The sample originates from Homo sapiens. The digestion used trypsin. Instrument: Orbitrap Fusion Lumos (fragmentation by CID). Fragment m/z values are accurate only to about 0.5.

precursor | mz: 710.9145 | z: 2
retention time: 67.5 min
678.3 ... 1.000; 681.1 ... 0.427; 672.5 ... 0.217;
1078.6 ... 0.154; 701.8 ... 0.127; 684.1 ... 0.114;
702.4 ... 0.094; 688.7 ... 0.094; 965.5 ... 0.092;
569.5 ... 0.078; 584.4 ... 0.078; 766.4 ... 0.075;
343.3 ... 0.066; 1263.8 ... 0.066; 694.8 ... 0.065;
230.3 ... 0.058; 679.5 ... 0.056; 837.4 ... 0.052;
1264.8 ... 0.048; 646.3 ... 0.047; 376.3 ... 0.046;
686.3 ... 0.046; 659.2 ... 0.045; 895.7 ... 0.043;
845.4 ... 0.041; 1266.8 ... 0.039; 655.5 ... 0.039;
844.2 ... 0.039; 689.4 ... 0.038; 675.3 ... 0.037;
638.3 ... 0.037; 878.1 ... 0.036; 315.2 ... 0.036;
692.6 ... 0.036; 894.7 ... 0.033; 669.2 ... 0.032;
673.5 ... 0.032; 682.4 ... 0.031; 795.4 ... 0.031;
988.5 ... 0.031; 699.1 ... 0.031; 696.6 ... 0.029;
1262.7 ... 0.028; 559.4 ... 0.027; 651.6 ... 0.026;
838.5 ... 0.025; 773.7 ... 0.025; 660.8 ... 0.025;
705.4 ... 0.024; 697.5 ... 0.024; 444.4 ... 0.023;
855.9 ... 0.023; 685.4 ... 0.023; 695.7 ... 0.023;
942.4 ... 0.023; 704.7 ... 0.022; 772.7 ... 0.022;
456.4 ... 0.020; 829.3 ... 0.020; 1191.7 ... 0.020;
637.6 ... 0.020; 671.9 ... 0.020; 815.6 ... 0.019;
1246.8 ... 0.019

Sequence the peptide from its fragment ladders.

The neutral mass calculated from the precursor m/z 710.9145 and charge 2+ is 1419.814 Da.

y ions in order from the C-terminus, measured from water plus a proton (19.018):
y1 376.3: +357.3 = K(+229.16)
y? 766.4: +390.1 = an unassigned stretch
y? 837.4: +71.0 = A
y? 965.5: +128.1 = Q
y? 1078.6: +113.1 = L/I
Spacing between the final y ion and MH+: 342.2 = L/I with the terminal +229.16

Reading from the N-terminal end, the b series starts at a proton (1.007):
b1 343.3: +342.3 = L/I with the terminal +229.16
b2 456.4: +113.1 = L/I
b3 584.4: +128.0 = Q
b4 655.5: +71.1 = A
b5 815.6: +160.1 = C(+57.02)
(MH+ - H2O) less the final b ion: 587.2 = an unassigned stretch

b 815.6 plus y 376.3 differs from the neutral mass plus two protons by 229.9 = maybe D + D, or E + T, or M + V; order not shown

Combined: (tmt)-LLQAC(cam){229.9}K(tmt). These steps give only the mass of each gap. L stands for leucine or isoleucine, which have the same mass.

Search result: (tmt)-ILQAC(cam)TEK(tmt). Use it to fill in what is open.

229.9: TE, 230.090 by calculation
The whole peptide comes to 1419.816 Da, against 1419.814 measured.

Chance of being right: 98%
What each peak is:
1078.6,y7
701.8,precursor-H2O²⁺
965.5,y6
584.4,b3
766.4,y4
343.3,b1
837.4,y5
376.3,y1
655.5,b4
315.2,a1
838.5,y5 13C
456.4,b2
815.6,b5